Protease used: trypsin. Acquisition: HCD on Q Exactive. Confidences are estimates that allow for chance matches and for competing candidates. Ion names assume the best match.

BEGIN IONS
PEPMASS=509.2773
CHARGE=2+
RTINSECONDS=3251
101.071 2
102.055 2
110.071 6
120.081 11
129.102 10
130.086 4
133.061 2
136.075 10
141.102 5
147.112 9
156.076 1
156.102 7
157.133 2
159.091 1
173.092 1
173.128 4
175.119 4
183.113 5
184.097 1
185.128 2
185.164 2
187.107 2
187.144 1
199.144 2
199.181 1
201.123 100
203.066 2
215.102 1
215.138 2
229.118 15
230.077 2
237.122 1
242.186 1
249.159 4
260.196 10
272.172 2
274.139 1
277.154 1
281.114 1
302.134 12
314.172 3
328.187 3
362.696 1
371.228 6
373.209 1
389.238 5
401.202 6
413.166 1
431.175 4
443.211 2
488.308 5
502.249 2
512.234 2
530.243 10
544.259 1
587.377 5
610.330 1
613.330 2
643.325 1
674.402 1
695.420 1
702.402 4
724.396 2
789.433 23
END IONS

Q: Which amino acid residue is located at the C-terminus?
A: Lysine, K.

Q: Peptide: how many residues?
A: 9 residues long.

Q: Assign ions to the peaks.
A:
- y1, 147.112
- y2, 260.196
- y3, 389.238
- y4, 488.308
- y5, 587.377
- y6, 702.402
- y7, 789.433
- b2, 229.118
- b4, 431.175
- b5, 530.243
- y1-H2O, 129.102
- y1-NH3, 130.086
- y2-H2O, 242.186
- y3-H2O, 371.228
- b4-H2O, 413.166
- b5-H2O, 512.234
- a2, 201.123
- a5, 502.249
- internal DV-CO, 187.107
- internal VV, 199.144
- internal SD, 203.066
- internal DV, 215.102
- internal SDV, 302.134
- internal DVV, 314.172
- internal VVE, 328.187
- internal SDVV, 401.202
- internal DVVE, 443.211
- imm(E), 102.055

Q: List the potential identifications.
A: DISDVVEIK, probability 99%

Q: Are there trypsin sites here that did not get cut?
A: None were missed.

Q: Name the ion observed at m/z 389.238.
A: m/z 389.238: y3, the last 3 residues (EIK), charge 1+.

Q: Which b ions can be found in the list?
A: b2, b4 and b5.